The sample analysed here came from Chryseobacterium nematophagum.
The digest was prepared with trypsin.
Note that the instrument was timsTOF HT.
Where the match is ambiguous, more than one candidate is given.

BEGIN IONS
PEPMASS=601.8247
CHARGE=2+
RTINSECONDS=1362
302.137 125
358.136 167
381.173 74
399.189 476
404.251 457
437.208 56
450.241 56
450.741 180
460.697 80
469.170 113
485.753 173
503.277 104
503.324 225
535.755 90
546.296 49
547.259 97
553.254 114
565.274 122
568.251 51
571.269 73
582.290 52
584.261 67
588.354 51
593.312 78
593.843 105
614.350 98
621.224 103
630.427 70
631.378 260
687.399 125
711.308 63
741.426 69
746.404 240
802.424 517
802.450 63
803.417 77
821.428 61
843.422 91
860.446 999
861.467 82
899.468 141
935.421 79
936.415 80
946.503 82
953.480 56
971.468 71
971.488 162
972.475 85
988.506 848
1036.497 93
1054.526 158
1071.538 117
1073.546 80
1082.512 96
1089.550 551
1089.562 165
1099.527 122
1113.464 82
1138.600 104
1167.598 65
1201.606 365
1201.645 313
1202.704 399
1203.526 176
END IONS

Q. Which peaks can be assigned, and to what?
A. 404.251 y4 | 503.324 y5 | 631.378 y6 | 746.404 y7 | 860.446 y8 | 988.506 y9 | 1089.550 y10 | 614.350 y6-NH3 | 843.422 y8-NH3 | 971.488 y9-NH3 | 485.753 y9-H2O^2+ | 1071.538 y10-H2O | 593.312 precursor-NH3^2+ | 358.136 QND internal

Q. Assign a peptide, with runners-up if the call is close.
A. ITQNDQVGSIK, almost certain, 99%

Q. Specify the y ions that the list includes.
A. y4, y5, y6, y7, y8, y9 and y10.

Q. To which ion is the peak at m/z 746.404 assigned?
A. The ion at m/z 746.404 is y7, corresponding to the last 7 residues (DQVGSIK), charge 1+.